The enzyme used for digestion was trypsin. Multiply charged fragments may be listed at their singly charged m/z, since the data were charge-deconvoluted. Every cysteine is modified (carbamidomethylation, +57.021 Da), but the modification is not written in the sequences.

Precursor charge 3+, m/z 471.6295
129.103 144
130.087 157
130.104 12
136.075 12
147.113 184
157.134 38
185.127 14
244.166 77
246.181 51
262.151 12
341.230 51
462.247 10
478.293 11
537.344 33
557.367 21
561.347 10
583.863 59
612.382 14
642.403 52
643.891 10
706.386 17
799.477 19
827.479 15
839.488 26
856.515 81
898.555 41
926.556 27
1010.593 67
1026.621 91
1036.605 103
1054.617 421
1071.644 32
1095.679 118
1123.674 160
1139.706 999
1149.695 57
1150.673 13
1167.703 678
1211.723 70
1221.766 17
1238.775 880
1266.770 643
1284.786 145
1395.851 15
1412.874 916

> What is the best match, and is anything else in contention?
{"AIRPVYRPTIVK": "secure"}

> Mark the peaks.
129.103 y1-H2O, 130.087 y1-NH3, 130.104 y1-H2O isotope, 136.075 Y immonium, 147.113 y1, 157.134 a2, 185.127 b2, 246.181 y2, 341.230 b3, 557.367 y5, 839.488 b7-NH3, 856.515 b7, 1026.621 a9, 1036.605 b9-H2O, 1054.617 b9, 1139.706 a10, 1149.695 b10-H2O, 1150.673 b10-NH3, 1167.703 b10, 1211.723 y10-NH3, 1238.775 a11, 1266.770 b11, 1412.874 parent

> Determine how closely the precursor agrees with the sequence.
Theory gives m/z 471.6294; the error is then +0.2 ppm.

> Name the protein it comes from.
Large ribosomal subunit protein eL32 (RpL32, Q962T1, Spodoptera frugiperda), residues 2 to 13; number of other genes with the same peptide: 1.